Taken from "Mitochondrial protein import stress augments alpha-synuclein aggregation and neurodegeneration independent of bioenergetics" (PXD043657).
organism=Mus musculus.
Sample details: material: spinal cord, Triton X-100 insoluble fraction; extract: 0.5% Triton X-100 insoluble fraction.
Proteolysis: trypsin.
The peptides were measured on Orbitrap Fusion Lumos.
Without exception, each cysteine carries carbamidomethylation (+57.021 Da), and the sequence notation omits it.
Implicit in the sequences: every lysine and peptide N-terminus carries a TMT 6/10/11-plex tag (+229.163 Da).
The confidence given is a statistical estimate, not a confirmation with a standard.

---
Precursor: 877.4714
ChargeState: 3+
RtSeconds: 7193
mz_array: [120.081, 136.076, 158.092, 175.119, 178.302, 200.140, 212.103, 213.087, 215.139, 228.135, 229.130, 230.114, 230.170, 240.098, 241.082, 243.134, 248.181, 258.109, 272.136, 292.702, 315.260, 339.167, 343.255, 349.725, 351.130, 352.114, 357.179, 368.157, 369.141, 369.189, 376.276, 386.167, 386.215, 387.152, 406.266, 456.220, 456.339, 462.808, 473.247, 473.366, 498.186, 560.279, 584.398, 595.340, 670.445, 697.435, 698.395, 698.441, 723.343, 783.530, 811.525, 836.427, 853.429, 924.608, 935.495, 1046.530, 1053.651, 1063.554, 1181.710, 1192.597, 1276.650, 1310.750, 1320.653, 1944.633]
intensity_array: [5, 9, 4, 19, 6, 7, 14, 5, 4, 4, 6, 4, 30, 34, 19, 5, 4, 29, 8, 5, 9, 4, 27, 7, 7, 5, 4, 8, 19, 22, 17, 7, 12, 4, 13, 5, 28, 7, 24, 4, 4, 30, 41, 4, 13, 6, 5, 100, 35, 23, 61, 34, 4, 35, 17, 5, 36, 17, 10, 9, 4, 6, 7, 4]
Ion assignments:
m/z 136.076: immonium Y
m/z 158.092: y1-NH3
m/z 175.119: y1
m/z 200.140: internal-NI-CO
m/z 212.103: internal-PN
m/z 215.139: internal-LE-CO
m/z 228.135: internal-NI
m/z 230.114: internal-EQ-CO
m/z 230.170: cleaved tag
m/z 240.098: internal-EQ-H2O
m/z 243.134: internal-LE
m/z 258.109: internal-EQ
m/z 272.136: y2-NH3
m/z 315.260: a1
m/z 339.167: internal-EQV-H2O
m/z 343.255: b1
m/z 357.179: internal-EQV
m/z 368.157: internal-QEQ-H2O
m/z 369.141: internal-EQE-H2O
m/z 369.189: y3-NH3
m/z 386.167: internal-QEQ
m/z 386.215: y3
m/z 387.152: internal-EQE
m/z 456.220: y4-NH3
m/z 456.339: b2
m/z 473.247: y4
m/z 560.279: y5
m/z 584.398: b3
m/z 670.445: a4
m/z 698.441: b4
m/z 723.343: y6
m/z 783.530: a5
m/z 811.525: b5
m/z 836.427: y7
m/z 924.608: b6
m/z 935.495: y8
m/z 1046.530: y9-NH3
m/z 1053.651: b7
m/z 1063.554: y9
m/z 1181.710: b8
m/z 1192.597: y10
m/z 1310.750: b9
m/z 1320.653: y11
Best candidate: LLQNILEQEQEQVLYSSPNR - firm, 99%
Modifications: only the fixed ones
Chemical formula: C112[13C]4H189N30[15N]O38
Intensity explained: 85%
From protein: Nesprin-1 (Syne1, Q6ZWR6)
Observed mass: 2629.392 Da
Residues the ladder does not order: P18-N19